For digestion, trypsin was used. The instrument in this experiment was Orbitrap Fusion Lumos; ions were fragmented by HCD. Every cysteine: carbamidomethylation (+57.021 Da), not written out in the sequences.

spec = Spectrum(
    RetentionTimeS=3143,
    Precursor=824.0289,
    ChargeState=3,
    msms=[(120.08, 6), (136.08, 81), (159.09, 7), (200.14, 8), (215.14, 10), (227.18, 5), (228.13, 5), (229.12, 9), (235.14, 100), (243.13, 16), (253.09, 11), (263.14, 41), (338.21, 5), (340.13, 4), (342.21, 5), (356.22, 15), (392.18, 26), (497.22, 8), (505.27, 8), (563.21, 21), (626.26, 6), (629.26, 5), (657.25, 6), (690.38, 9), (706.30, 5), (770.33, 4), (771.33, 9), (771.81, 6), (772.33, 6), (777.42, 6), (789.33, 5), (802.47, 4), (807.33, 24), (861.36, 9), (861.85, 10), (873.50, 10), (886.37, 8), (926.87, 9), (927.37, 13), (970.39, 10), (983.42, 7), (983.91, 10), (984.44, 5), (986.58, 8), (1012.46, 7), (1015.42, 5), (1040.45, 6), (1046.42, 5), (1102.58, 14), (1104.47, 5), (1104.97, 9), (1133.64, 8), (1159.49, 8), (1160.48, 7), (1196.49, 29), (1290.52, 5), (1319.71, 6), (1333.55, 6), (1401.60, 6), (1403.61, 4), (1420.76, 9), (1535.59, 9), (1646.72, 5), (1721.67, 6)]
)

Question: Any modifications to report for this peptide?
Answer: No, none to report.

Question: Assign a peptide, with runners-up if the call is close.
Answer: YVELLMWSDHPEYPFHDEY, 0.99

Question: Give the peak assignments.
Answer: 120.08 = immonium F, 136.08 = immonium Y, 159.09 = immonium W, 215.14 = internal EL-CO, 227.18 = internal LL, 229.12 = internal VE, 235.14 = a2, 243.13 = internal EL, 253.09 = internal DH, 263.14 = b2, 338.21 = internal ELL-H2O, 340.13 = internal SDH, 342.21 = internal VEL, 356.22 = internal ELL, 392.18 = b3, 497.22 = internal PFHD, 505.27 = b4, 563.21 = y4, 626.26 = internal PFHDE, 789.33 = y6-H2O, 807.33 = y6, 861.36 = y13++, 926.87 = y14++, 927.37 = y14++ iso1, 970.39 = y7, 983.42 = y15++, 983.91 = y15++ iso1, 1104.47 = y17++, 1104.97 = y17++ iso1, 1196.49 = y9, 1333.55 = y10, 1535.59 = y12, 1721.67 = y13